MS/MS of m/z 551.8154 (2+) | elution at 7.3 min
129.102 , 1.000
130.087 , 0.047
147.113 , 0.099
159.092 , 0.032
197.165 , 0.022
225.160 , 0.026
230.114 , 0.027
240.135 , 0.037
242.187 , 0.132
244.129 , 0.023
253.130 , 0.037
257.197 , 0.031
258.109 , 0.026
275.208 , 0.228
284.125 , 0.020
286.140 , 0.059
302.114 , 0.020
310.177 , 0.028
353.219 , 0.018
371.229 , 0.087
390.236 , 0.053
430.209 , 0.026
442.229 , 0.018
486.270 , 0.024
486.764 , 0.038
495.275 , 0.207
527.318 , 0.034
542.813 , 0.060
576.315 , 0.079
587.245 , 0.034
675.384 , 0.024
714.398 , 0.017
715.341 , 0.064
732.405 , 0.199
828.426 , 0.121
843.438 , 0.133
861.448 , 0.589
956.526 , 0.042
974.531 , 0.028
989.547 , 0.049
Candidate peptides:
1. LKEGVWDKK: 99%
Modified residues: none
Elemental formula: C51H83N13O14
Error: -1.8 ppm
Intensity explained: 91%
Bond coverage: 8 of 8
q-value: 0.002
Measured neutral mass: 1101.616 Da
Explained peaks: 129.102: y1-H2O, 130.087: y1-NH3, 147.113: y1, 159.092: Imm-W, 225.160: b2-NH3, 242.187: b2, 244.129: int(DK), 257.197: y2-H2O, 275.208: y2, 286.140: int(EGV), 302.114: int(WD), 353.219: b3-H2O, 371.229: b3, 390.236: y3, 430.209: int(WDK), 486.270: y8-H2O++, 486.764: y8-NH3++, 495.275: y8++, 527.318: b5, 542.813: precursor-H2O++, 576.315: y4, 675.384: y5, 714.398: y6-H2O, 732.405: y6, 828.426: b7, 843.438: y7-H2O, 861.448: y7, 956.526: b8, 989.547: y8

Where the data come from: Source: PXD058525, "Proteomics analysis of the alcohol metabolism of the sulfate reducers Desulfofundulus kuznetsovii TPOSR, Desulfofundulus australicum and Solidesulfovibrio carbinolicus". The sample: organism: Desulfofundulus kuznetsovii; strain: TPOSR; material: cells; genotype: wild type; treatment: electron donor: butanol; dose: 5 mM; medium: sulfate basal medium with cobalt and vitamin B12; time: mid-exponential phase; setting: 55 °C. The protease here was trypsin. Fragmentation was carried out by HCD, with Orbitrap Exploris 480 as the instrument.